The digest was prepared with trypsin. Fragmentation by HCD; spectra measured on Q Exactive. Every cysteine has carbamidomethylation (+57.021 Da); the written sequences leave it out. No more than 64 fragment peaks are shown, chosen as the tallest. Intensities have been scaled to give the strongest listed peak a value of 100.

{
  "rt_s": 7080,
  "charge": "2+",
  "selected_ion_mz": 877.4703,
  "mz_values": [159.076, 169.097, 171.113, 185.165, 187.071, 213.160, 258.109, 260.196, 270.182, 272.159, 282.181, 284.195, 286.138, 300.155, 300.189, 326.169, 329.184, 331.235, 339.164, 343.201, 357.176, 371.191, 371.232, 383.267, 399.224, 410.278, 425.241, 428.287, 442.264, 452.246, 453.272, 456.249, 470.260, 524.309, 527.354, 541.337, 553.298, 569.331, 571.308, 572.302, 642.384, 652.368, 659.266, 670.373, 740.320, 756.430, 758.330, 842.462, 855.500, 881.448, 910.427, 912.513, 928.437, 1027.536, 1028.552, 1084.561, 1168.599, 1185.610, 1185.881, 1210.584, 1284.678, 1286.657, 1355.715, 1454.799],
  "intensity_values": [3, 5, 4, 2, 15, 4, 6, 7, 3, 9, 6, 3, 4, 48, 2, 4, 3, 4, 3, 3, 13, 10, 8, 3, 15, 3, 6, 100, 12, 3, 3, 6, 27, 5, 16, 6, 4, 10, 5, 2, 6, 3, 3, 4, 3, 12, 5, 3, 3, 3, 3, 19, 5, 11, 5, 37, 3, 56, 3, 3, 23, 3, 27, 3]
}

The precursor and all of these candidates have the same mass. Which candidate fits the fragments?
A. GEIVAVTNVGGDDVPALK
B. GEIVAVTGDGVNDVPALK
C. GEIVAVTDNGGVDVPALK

Answer: B

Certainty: 99%
Labelled peaks: 159.076 a2; 169.097 PA internal; 171.113 VA internal; 185.165 IV-CO internal; 187.071 b2; 213.160 IV internal; 260.196 y2; 270.182 VAV internal; 272.159 a3; 282.181 PAL internal; 284.195 IVA internal; 300.155 b3; 329.184 AVTG internal; 331.235 y3; 383.267 IVAV internal; 399.224 b4; 410.278 y4-H2O; 428.287 y4; 442.264 a5; 452.246 b5-H2O; 470.260 b5; 527.354 y5; 541.337 a6; 569.331 b6; 642.384 y6; 652.368 b7-H2O; 670.373 b7; 756.430 y7; 855.500 y8; 912.513 y9; 1027.536 y10; 1084.561 y11; 1185.610 y12; 1284.678 y13; 1355.715 y14; 1454.799 y15